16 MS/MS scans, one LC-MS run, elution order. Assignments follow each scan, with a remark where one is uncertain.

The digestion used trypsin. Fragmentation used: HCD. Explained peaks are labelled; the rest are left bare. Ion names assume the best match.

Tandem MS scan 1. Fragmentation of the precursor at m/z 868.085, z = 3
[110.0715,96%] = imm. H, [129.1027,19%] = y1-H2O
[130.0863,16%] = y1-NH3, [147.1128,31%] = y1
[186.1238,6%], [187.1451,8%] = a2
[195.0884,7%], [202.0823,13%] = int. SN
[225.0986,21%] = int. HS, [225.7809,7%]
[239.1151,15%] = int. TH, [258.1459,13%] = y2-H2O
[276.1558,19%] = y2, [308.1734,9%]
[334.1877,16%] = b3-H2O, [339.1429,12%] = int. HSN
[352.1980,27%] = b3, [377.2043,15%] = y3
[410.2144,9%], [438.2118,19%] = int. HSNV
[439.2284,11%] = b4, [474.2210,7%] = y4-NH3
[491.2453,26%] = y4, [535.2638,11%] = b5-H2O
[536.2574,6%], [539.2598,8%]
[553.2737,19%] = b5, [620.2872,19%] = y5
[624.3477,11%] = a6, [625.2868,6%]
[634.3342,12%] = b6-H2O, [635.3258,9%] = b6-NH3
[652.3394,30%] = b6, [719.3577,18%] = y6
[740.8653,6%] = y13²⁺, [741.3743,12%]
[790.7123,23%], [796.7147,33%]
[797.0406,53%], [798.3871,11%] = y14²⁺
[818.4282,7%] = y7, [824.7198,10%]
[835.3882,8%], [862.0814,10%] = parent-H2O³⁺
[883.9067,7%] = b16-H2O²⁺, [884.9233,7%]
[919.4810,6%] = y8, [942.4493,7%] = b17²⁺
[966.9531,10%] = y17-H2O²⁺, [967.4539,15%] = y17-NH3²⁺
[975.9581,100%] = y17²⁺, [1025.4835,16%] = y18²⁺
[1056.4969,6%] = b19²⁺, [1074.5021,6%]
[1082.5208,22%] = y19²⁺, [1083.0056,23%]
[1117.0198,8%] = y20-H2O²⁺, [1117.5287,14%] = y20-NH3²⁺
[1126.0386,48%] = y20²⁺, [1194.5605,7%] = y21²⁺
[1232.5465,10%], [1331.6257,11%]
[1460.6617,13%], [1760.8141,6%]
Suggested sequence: LTHSNVPEEDRYGNATVVENTEK
Confidence in the match: 0.99
Modified residues: none; Explained intensity: 75%; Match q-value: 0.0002

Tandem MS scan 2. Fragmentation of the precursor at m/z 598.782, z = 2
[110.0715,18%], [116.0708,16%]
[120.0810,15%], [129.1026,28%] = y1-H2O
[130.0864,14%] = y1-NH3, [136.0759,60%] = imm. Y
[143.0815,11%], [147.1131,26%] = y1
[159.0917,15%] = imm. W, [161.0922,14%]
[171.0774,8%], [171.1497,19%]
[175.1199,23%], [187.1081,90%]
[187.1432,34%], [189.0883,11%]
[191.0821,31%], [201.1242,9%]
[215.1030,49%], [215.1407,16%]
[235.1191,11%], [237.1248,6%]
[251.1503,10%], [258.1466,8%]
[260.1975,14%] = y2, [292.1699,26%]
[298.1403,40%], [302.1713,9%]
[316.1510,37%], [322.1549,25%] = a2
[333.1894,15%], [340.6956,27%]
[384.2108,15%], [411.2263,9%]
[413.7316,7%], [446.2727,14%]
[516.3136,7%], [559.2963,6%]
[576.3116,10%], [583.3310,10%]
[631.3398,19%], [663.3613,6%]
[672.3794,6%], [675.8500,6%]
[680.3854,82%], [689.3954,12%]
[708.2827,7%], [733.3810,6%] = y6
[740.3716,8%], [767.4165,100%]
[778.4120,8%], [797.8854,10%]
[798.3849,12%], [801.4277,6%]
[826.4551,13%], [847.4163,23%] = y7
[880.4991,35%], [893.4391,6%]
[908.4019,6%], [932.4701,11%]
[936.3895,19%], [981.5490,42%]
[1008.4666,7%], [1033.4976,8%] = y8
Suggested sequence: YWNDQETLK
Confidence in the match: 0.90
Modified residues: none; Explained intensity: 17%; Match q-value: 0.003

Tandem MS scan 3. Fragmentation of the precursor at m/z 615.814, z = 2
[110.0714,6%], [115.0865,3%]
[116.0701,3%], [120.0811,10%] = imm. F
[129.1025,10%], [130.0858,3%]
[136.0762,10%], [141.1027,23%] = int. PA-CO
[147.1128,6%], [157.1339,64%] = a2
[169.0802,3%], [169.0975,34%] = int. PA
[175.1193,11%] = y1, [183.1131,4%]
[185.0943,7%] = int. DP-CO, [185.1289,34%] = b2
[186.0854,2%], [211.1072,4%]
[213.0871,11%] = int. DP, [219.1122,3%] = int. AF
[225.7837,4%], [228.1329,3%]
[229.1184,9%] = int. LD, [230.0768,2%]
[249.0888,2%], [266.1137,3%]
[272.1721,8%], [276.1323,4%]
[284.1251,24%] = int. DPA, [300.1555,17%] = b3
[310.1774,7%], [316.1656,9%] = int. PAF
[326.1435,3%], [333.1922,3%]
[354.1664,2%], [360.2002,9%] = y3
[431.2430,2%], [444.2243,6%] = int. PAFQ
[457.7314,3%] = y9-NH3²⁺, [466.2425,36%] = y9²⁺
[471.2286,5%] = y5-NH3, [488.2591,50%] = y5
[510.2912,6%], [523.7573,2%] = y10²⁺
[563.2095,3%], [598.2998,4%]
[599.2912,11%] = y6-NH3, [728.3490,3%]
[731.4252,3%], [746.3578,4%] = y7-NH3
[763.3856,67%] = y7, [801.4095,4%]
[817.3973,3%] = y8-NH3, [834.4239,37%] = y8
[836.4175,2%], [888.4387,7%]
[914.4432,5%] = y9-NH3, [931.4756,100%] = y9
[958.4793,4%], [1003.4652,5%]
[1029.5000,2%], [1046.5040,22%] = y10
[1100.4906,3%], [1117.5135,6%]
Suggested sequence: ALDPAFQGAGQR
Confidence in the match: 0.99
Modified residues: none; Explained intensity: 80%; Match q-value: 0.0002

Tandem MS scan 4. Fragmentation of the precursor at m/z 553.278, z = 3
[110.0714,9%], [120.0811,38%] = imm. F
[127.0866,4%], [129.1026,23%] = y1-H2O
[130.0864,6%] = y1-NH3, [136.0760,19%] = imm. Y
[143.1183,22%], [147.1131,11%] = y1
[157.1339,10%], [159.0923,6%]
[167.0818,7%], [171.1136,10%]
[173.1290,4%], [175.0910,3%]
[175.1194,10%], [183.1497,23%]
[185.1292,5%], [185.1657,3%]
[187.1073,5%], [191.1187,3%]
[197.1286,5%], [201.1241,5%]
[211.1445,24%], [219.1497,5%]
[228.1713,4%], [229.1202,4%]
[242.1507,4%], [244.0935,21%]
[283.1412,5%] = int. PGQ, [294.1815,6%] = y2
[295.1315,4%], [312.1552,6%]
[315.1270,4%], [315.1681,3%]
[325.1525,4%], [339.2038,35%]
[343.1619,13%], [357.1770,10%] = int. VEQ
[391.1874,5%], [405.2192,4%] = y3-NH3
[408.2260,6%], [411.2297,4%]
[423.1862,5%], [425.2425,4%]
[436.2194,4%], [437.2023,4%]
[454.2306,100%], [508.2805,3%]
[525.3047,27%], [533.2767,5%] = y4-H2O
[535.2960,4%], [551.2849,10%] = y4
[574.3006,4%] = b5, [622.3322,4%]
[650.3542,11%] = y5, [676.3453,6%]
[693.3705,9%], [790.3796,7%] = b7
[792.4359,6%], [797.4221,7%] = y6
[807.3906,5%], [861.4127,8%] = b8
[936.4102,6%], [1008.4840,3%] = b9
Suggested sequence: KPGQYSEAFVEQFK
Confidence in the match: 0.99
Modified residues: none; Explained intensity: 28%; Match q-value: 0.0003

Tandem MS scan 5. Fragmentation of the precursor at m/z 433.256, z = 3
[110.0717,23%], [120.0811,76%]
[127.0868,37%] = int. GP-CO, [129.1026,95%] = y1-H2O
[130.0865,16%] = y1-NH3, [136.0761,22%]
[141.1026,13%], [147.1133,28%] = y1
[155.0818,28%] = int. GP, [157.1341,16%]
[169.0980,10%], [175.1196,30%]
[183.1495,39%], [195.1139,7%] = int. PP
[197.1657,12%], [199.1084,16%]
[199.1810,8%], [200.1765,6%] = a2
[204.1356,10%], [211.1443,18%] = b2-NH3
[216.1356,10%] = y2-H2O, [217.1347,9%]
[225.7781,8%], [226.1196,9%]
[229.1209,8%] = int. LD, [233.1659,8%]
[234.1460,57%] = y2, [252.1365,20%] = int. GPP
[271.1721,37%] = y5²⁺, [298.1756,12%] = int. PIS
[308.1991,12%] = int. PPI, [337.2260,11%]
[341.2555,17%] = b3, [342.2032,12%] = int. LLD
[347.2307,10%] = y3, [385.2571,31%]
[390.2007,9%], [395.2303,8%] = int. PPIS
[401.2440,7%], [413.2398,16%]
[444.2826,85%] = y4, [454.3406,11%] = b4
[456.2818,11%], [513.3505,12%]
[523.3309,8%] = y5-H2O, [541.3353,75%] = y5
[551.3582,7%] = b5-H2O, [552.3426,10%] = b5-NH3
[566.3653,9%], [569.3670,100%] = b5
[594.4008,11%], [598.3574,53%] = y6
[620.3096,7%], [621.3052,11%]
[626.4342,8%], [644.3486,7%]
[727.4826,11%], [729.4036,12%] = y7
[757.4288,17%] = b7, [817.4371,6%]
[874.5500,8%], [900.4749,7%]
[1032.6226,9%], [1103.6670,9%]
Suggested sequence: KVLLDMGPPISK
Confidence in the match: 0.99
Modified residues: none; Explained intensity: 62%; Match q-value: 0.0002

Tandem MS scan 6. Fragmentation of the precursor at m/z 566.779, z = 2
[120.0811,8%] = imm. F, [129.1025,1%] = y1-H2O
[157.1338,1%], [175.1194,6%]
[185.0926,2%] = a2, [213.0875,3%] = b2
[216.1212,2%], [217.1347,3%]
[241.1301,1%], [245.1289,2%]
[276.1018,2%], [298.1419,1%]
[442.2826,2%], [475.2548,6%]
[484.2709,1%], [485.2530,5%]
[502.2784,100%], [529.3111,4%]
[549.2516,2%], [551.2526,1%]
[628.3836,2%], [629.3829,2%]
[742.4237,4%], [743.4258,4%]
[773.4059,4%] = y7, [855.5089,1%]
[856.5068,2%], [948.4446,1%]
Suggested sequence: DPFPAEIESK
Confidence in the match: 0.60
Next best: something unlisted (confidence 0.40)
Likely co-fragmented peptide: SGMINVSPIGR (2+), giving 175.1194 -> y1, 276.1018 -> b3, 529.3111 -> y5, 742.4237 -> y7, 855.5089 -> y8

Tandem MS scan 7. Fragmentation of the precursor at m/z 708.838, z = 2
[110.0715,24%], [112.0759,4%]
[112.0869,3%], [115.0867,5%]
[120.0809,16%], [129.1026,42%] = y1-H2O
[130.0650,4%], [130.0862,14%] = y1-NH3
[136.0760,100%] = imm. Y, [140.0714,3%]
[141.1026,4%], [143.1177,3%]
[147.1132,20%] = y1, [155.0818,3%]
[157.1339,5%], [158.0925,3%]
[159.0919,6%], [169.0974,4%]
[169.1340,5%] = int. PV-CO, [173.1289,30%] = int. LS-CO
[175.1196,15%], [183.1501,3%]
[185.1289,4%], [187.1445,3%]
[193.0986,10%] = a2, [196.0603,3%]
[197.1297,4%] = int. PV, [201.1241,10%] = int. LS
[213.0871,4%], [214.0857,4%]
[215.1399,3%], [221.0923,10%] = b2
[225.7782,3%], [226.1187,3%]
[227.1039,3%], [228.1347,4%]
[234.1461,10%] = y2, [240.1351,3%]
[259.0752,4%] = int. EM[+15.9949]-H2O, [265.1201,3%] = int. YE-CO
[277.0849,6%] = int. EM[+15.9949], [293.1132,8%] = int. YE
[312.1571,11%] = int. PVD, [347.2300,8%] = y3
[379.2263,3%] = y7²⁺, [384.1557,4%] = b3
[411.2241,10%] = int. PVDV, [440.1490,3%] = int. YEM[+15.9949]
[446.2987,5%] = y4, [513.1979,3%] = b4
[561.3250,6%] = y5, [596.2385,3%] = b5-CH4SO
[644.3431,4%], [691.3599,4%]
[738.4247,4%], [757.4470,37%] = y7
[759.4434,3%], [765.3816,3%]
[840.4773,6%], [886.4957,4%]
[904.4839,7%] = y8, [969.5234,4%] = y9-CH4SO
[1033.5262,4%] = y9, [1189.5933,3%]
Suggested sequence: YGYEM[+15.9949]PVDVLSK
Confidence in the match: 0.99
Modified residues: oxidation on M5; Explained intensity: 69%; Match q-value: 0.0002

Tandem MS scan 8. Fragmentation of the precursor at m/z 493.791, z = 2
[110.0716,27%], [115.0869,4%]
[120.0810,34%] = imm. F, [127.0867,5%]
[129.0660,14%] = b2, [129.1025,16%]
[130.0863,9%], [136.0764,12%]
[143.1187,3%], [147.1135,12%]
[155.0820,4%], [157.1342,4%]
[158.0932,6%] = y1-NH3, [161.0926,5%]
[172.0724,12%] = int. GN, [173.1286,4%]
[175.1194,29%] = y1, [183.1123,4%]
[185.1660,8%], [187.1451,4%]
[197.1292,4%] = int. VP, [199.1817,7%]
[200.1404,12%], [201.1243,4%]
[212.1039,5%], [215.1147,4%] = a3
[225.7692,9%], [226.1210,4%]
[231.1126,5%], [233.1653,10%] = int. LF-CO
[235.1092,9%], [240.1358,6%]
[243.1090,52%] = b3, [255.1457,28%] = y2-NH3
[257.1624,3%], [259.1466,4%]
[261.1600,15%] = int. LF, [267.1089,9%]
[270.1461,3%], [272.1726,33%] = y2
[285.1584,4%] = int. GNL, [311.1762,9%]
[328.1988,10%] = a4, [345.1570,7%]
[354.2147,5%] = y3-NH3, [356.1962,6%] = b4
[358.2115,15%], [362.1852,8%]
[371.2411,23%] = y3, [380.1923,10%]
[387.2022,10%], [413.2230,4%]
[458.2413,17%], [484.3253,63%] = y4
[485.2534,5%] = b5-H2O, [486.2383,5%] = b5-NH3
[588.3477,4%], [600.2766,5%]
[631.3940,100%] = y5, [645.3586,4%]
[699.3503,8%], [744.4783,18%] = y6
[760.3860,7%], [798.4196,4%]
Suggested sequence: AGNLFIVPR
Confidence in the match: 0.99
Modified residues: none; Explained intensity: 61%; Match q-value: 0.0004

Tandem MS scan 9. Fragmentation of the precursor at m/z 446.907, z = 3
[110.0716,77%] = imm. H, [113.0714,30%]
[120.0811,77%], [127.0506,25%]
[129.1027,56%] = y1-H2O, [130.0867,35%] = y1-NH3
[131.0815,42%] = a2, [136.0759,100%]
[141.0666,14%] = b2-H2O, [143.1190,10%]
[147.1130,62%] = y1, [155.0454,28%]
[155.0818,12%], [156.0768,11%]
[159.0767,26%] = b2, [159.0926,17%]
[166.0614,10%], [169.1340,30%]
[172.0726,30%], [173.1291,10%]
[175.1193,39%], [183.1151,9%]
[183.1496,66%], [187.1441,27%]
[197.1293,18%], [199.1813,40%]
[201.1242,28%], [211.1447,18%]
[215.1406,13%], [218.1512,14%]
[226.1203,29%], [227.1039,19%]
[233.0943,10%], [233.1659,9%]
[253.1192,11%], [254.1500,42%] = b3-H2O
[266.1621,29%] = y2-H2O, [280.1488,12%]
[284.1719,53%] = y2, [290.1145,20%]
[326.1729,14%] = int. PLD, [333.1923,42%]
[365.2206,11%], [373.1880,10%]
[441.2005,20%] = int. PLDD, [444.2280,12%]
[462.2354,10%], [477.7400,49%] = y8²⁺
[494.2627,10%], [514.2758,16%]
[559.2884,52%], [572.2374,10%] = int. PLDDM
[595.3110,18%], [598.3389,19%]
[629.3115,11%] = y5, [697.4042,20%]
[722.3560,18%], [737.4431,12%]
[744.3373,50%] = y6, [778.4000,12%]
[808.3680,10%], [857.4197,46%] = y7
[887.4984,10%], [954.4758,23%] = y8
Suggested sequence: GTIIPLDDMVHK
Confidence in the match: 0.99
Modified residues: none; Explained intensity: 38%; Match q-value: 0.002

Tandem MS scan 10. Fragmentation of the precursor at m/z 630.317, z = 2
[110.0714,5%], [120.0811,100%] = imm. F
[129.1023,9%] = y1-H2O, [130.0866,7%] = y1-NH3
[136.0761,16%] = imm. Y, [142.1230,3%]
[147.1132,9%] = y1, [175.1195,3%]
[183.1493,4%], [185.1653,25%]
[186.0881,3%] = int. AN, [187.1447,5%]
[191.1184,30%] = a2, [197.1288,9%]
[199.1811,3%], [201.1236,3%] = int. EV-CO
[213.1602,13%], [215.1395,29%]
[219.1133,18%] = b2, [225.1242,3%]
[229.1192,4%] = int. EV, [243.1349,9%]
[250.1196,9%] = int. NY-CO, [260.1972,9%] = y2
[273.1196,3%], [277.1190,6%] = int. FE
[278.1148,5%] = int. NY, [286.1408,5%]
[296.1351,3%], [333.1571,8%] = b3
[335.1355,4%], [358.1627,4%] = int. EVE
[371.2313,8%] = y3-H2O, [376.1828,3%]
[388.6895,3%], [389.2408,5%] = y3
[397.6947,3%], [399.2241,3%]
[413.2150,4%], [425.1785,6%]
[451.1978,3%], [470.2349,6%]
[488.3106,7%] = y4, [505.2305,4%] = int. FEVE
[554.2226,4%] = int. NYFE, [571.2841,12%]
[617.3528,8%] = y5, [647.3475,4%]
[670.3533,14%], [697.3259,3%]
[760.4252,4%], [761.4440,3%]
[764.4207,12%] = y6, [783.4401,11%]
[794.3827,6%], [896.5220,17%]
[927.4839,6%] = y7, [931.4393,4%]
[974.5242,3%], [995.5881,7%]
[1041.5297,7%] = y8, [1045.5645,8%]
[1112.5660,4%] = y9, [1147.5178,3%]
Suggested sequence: FANYFEVELK
Confidence in the match: 0.99
Modified residues: none; Explained intensity: 54%; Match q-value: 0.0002
Likely co-fragmented peptide: ELLTTGNYVLLVTGHEK (3+), giving 243.1349 -> b2, 413.2150 -> y3, 470.2349 -> y4, 571.2841 -> y5, 670.3533 -> y6, 783.4401 -> y7, 896.5220 -> y8, 995.5881 -> y9

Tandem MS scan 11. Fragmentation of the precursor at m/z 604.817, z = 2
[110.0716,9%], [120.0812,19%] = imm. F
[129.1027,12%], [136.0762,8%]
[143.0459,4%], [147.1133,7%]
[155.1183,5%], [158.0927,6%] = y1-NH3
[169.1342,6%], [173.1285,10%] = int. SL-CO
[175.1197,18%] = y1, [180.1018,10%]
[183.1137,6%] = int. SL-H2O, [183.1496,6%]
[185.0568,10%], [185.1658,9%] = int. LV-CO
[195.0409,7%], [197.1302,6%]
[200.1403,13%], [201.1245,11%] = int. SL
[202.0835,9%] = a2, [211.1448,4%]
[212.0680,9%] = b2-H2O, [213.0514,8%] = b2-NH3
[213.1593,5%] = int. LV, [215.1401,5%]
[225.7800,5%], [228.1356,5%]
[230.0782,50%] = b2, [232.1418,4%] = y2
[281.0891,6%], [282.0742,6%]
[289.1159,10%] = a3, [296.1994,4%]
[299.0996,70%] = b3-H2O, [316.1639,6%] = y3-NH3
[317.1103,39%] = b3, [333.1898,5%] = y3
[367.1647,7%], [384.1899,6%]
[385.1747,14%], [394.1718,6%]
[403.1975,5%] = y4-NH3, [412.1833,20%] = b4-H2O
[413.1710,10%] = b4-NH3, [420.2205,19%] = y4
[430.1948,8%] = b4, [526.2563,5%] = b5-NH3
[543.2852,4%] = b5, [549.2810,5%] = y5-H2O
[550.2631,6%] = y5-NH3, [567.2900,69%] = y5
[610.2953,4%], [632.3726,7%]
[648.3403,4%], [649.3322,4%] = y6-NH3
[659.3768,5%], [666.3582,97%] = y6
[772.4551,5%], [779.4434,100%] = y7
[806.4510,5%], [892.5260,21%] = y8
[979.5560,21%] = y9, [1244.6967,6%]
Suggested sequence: DNSLLVFSTGR
Confidence in the match: 0.99
Modified residues: none; Explained intensity: 77%; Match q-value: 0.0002

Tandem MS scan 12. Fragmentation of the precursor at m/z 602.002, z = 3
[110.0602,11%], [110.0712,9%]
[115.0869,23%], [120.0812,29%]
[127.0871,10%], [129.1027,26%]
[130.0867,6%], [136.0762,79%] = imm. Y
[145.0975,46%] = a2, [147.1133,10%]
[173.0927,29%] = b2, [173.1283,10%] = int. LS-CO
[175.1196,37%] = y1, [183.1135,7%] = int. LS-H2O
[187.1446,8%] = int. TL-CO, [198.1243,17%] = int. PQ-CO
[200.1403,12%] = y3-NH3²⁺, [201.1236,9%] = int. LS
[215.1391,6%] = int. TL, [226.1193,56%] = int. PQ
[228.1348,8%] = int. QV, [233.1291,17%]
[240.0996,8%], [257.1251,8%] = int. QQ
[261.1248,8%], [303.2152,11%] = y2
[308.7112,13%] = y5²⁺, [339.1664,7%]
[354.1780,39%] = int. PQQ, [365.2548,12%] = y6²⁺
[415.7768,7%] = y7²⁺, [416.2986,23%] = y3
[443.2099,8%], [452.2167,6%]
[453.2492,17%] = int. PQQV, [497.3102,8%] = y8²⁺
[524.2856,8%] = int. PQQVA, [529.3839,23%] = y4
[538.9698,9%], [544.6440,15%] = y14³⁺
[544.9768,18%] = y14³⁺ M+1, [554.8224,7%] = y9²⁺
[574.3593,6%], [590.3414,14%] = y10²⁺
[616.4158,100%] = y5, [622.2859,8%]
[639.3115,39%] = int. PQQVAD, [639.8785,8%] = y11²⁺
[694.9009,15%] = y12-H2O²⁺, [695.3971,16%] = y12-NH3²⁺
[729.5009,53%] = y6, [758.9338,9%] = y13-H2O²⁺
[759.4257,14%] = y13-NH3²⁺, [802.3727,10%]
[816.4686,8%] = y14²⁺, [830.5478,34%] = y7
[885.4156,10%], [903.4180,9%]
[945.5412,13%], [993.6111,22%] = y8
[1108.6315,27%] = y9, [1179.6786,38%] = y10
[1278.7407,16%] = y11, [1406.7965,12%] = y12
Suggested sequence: ATPQQVADYTLSLLKR
Confidence in the match: 0.99
Modified residues: none; Explained intensity: 80%; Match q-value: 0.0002

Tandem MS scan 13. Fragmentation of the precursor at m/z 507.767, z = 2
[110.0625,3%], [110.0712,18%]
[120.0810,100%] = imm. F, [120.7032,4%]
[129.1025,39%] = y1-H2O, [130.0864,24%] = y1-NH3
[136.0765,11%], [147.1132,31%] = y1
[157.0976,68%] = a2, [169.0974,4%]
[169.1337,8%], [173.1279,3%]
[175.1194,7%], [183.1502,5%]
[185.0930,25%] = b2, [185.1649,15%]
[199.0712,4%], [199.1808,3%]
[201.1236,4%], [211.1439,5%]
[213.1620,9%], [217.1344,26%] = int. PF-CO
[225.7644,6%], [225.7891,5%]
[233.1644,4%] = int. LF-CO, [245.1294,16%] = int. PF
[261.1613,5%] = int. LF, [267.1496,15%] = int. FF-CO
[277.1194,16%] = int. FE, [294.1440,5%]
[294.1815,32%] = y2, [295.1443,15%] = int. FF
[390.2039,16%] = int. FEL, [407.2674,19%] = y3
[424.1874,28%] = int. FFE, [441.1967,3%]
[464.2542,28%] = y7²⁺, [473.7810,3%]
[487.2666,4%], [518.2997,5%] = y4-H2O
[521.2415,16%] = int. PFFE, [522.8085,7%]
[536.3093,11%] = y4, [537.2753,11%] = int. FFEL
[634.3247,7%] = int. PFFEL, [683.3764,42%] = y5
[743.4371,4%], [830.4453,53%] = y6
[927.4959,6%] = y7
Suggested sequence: SPFFELFK
Confidence in the match: 0.99
Modified residues: none; Explained intensity: 82%; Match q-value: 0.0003

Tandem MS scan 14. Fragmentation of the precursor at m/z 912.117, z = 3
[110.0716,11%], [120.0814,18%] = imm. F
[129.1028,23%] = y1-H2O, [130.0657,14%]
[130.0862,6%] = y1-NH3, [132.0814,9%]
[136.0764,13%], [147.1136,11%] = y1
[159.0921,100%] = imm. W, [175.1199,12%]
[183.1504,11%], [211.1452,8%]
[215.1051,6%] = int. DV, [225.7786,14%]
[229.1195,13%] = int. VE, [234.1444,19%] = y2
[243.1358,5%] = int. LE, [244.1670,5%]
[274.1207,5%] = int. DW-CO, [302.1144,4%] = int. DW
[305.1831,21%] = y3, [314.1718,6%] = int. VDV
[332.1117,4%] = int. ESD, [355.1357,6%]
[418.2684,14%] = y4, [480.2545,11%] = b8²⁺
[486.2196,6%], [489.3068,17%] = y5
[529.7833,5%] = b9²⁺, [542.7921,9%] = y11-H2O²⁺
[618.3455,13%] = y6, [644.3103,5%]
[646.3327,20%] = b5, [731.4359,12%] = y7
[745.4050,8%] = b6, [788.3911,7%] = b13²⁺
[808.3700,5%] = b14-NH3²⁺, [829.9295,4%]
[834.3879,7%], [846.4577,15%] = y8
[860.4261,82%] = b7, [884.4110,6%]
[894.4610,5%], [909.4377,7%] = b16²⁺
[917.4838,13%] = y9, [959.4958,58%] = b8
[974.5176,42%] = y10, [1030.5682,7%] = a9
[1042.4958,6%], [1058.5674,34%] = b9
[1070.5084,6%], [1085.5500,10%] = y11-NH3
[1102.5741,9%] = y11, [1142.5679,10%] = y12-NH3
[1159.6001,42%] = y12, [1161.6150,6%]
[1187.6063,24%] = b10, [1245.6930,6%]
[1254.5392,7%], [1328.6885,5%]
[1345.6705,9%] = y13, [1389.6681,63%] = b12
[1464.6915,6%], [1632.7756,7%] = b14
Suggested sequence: RLNFDVDVVESDWGQGADLEALASK
Confidence in the match: 0.99
Modified residues: none; Explained intensity: 82%; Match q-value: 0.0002

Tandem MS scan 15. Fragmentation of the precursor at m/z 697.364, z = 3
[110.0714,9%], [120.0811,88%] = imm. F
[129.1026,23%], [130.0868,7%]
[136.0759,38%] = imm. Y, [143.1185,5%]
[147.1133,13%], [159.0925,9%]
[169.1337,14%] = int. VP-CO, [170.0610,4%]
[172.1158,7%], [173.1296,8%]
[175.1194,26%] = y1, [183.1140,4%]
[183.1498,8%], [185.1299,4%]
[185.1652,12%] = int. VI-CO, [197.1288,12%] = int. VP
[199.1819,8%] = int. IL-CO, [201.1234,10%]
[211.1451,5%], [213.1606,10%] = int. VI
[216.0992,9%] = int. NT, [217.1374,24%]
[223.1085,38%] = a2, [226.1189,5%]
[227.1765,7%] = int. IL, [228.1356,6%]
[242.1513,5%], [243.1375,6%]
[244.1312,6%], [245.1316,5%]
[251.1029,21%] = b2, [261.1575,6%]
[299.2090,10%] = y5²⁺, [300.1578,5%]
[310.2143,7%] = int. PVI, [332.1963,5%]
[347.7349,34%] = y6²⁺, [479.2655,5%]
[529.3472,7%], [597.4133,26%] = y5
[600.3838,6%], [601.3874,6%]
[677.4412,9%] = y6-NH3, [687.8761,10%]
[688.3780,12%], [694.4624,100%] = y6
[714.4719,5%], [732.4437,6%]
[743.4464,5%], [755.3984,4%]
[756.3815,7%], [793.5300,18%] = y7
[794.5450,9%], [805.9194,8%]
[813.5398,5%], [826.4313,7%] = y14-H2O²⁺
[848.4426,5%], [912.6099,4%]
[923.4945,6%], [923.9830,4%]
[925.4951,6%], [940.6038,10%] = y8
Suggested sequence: SYIGMGYYNTFVPPVILR
Confidence in the match: 0.90
Modified residues: none; Explained intensity: 62%; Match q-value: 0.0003

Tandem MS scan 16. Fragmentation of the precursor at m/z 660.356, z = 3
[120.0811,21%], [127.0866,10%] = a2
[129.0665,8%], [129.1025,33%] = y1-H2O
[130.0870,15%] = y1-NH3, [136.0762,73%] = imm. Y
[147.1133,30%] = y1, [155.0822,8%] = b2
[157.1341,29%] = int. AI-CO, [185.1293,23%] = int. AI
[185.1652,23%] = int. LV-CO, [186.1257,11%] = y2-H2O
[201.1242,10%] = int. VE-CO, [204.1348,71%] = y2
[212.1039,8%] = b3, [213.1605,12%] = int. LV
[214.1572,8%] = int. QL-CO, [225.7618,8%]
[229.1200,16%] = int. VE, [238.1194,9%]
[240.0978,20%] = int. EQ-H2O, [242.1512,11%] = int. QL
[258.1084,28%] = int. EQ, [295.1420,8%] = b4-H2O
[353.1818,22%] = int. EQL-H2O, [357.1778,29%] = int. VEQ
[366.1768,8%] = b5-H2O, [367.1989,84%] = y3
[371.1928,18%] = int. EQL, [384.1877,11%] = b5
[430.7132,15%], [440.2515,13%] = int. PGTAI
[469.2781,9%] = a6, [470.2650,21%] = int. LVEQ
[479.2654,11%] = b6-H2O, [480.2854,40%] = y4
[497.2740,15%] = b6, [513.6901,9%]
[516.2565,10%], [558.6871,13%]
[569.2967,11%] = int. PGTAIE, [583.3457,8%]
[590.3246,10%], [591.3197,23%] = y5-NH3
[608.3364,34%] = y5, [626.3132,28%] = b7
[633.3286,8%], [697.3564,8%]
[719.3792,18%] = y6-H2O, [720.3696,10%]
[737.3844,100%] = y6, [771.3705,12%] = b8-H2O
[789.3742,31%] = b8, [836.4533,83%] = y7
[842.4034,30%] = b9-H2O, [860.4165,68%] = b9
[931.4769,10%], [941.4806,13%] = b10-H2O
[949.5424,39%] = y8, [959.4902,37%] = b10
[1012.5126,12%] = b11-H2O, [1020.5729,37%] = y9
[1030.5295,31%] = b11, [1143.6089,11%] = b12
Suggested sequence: GPGTAIEYAVALVEQLYGK
Confidence in the match: 0.99
Modified residues: none; Explained intensity: 90%; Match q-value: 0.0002